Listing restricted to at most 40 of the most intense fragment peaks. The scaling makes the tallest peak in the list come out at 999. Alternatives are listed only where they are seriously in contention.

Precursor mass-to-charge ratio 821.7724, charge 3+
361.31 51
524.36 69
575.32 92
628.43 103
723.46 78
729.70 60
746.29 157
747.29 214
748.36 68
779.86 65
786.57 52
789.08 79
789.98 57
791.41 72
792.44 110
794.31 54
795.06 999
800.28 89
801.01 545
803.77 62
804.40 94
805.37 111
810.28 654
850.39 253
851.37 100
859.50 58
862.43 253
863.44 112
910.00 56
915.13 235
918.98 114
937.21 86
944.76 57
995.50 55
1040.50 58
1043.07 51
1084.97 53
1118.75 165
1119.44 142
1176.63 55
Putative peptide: not identified
Precursor neutral mass: 2462.295 Da

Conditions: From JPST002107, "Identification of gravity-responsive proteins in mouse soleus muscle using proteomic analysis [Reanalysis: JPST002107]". The origin of the sample is Mus musculus. Cleaved with trypsin. Note that the instrument was LTQ Orbitrap Elite. Expect fragment mass errors of up to 0.5 m/z.